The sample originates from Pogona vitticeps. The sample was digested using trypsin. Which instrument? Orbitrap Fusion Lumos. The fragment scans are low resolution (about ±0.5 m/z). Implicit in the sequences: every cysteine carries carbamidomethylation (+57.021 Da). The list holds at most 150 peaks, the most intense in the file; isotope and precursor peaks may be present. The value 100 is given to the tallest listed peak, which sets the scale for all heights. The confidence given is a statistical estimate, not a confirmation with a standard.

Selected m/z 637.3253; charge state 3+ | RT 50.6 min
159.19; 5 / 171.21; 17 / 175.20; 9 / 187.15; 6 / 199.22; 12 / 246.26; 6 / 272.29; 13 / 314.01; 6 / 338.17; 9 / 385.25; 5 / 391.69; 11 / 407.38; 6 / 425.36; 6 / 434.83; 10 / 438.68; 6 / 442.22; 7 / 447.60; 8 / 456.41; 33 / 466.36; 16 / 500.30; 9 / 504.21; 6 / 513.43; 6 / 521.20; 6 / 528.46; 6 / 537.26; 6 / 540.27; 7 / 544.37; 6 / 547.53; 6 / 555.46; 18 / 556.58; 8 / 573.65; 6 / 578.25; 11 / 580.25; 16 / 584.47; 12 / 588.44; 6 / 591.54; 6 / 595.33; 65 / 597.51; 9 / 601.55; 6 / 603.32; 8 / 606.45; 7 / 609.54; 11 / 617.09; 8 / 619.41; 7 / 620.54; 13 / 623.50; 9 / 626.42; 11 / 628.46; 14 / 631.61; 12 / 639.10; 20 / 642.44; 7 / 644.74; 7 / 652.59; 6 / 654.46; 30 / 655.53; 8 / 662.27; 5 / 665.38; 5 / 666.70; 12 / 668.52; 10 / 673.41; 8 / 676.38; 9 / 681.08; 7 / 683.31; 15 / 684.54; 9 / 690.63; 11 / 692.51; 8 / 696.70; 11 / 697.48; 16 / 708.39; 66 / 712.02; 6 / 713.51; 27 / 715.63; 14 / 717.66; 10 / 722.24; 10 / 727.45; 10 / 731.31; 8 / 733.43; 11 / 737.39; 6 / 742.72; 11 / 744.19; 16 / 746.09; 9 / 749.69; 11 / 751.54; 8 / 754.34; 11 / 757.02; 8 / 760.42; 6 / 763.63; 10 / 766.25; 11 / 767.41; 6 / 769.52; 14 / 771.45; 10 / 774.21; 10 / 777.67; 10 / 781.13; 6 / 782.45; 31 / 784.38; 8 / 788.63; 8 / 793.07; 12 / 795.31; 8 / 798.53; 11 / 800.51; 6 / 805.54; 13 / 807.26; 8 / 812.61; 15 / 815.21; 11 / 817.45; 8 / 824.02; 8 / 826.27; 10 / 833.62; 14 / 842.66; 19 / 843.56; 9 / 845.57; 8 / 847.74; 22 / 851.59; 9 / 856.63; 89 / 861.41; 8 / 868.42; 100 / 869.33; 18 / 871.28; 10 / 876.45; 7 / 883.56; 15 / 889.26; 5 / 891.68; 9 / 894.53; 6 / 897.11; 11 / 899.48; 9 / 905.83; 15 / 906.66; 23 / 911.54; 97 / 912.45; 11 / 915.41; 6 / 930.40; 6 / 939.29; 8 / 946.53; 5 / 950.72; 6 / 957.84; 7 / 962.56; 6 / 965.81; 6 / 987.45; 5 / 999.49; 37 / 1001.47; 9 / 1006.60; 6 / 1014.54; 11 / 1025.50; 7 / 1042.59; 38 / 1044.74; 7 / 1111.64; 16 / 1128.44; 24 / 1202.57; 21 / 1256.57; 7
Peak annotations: 175.20 = y1, 338.17 = y2, 466.36 = y3, 595.33 = y4, 708.39 = y5, 868.42 = y6, 434.83 = y6(2+), 999.49 = y7, 500.30 = y7(2+), 1128.44 = y8, 1256.57 = y9, 856.63 = y13(2+), 199.22 = b2, 555.46 = b5, 654.46 = b6, 782.45 = b7, 391.69 = b7(2+), 911.54 = b8, 1042.59 = b9, 1202.57 = b10, 578.25 = y4-NH3, 894.53 = b8-NH3, 171.21 = a2, 626.42 = a6, 456.41 = b8(2+) or b4, 631.61 = prec-H2O(3+), 556.58 = b5 isotope, 655.53 = b6 isotope, 869.33 = y6 isotope, 912.45 = b8 isotope
Peptide candidates:
* VVTRVVQEMCIEQYR [very strong, 99%]
PTMs: only the fixed ones | Matched intensity: 43% | Cleavages seen: 11 of 14 | Protein: LOW QUALITY PROTEIN: uncharacterized protein (LOC110075192, A0ABM5EQ32) | Residues: 471-485 | Precursor neutral mass: 1908.954 Da | Order not shown by the fragments: T3-V5